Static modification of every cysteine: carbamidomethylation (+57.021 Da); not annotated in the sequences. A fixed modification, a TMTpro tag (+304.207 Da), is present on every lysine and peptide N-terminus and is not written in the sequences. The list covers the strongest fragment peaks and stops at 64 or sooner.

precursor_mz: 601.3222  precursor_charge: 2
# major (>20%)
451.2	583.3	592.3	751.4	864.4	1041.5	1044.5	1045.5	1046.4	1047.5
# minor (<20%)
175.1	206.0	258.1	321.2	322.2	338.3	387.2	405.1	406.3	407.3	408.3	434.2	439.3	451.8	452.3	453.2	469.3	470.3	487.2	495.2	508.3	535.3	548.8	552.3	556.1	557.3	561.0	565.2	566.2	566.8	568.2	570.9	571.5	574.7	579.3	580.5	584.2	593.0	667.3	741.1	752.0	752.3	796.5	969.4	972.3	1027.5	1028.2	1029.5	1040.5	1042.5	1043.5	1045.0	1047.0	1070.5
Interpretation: TETDIYR 0.99
Modified residues: only the fixed ones
Chemical formula: C46[13C]7H85N11[15N]2O18
Calculated mass: 1200.6311 Da
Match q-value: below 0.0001
From protein: TolB protein (KY5_0227c, A0A291Q171)
Taxon: Streptomyces formicae
Observed mass: 1200.630 Da
Marked peaks: 175.1: y1; 321.2: y2-NH3; 338.3: y2; 406.3: b1; 434.2: y3-NH3; 451.2: y3; 535.3: b2; 566.2: y4; 592.3: prec-H2O++; 667.3: y5; 751.4: b4; 864.4: b5; 1027.5: b6

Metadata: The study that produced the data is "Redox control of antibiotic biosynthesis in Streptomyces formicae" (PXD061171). Source species: Streptomyces formicae. Sample conditions: material: whole-cell biomass; medium: SFM agar; time: 5 days growth. enzyme=trypsin. Fragmentation was carried out by CID, with Orbitrap Eclipse as the instrument. Expect fragment mass errors of up to 0.5 m/z.